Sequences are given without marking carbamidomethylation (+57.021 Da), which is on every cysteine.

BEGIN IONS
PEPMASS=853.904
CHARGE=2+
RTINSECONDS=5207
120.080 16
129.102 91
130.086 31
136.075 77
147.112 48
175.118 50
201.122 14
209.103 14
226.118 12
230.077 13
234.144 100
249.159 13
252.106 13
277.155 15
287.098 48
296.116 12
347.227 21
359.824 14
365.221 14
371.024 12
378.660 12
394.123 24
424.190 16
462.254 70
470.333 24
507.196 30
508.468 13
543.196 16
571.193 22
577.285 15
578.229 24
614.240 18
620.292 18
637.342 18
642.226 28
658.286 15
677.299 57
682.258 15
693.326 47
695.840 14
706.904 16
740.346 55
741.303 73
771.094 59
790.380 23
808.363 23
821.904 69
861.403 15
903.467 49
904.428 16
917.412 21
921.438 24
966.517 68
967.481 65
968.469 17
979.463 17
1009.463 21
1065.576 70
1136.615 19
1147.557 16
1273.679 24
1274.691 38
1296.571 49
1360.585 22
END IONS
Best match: DNGM[Oxidation]HAVIIYDDLSK (0.99)
Modifications: oxidation on M4; Chemical formula: C73H115N19O26S; Calculated mass: 1705.7981 Da; Explained intensity: 67%
Assigned peaks:
147.11	y1
234.14	y2
347.23	y3
462.25	y4
577.29	y5
740.35	y6
966.52	y8
1065.58	y9
1136.62	y10
1273.68	y11
637.34	y11(2+)
230.08	b2
287.10	b3
571.19	b5
642.23	b6
741.30	b7
967.48	b9
1360.59	b12
129.10	y1-18
130.09	y1-17
507.20	b5-64
578.23	b6-64
677.30	b7-64
790.38	b8-64
903.47	b9-64
543.20	a5
821.90	p-64(2+)
201.12	internal LS
209.10	internal HA
249.16	internal IY-28
277.16	internal IY
394.12	internal YDD
136.08	imm(Y)

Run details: The sample was taken from Mytilus edulis. Recorded for this sample: material: digestive gland mitochondria; extract: phosphoprotein enrichment; treatment: normoxic control. Proteins were proteolysed with trypsin. Acquisition instrument: Q Exactive.